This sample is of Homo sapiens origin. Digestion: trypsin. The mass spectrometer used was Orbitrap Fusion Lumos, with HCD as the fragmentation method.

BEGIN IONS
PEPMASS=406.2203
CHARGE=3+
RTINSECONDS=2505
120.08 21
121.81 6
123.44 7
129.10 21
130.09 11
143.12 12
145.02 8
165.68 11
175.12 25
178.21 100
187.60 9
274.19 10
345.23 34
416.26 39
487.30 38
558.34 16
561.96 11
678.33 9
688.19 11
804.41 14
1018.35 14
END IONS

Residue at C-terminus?
R, that is, arginine.

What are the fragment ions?
143.12 a2, 175.12 y1, 274.19 y2, 345.23 y3, 416.26 y4, 487.30 y5, 558.34 y6, 804.41 y8

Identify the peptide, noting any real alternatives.
VAK[GG]DMAAAAVR
Probability correct: 0.99

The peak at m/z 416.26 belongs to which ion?
m/z 416.26 is due to y4, that is, the last 4 residues (AAVR), charge 1+.

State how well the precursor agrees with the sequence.
Computed m/z 406.2204, giving -0.3 ppm error.

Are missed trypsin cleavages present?
None present.